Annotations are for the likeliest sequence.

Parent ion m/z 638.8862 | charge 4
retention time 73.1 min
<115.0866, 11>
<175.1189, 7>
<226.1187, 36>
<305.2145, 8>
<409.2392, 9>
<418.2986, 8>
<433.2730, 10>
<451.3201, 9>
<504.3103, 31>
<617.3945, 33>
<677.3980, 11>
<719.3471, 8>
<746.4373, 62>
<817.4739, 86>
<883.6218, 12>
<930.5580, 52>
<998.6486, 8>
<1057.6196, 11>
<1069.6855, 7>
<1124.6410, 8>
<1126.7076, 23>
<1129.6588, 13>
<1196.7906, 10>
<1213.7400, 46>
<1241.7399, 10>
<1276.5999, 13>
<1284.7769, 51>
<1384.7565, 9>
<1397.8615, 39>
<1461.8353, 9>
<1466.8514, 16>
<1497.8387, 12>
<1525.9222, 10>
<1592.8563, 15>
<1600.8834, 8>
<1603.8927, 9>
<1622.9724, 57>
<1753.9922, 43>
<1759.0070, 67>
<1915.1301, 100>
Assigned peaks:
451.3201 → y1
883.6218 → y2
998.6486 → y3
1069.6855 → y4
1126.7076 → y5
1213.7400 → y6
1284.7769 → y7
1397.8615 → y8
1525.9222 → y9
1622.9724 → y10
433.2730 → b1
504.3103 → b2
617.3945 → b3
746.4373 → b4
817.4739 → b5
930.5580 → b6
226.1187 → internal PQ
305.2145 → whole tag
Interpretation: (tmtpro)-QALEALPQLASGADK(tmtpro)K(tmtpro) 0.99
Mods: a TMTpro tag on the N-terminus, a TMTpro tag on K15 and a TMTpro tag on K16 | Monoisotopic mass: 2551.5155 Da | Precursor error: +0.1 ppm | Backbone bonds with an ion: 15 of 15 | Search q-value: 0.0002 | From protein: Exocyst complex component 2 (Exoc2, O54921) | Location: 879-894 | Taxon: Rattus norvegicus | Precursor neutral mass: 2551.516 Da | Order taken from the database: none

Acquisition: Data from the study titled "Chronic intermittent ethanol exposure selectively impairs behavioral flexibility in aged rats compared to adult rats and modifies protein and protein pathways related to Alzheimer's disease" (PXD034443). organism=Rattus norvegicus. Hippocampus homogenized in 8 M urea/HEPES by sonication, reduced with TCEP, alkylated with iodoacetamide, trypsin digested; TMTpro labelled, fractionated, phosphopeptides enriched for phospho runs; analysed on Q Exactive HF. The sample: material: hippocampus; time: young adult (8 weeks old at start); tmt mix: ethanol gavage and water gavage rats; fraction: 11. Proteolysis was carried out with trypsin. Mass spectrometer used: Q Exactive HF.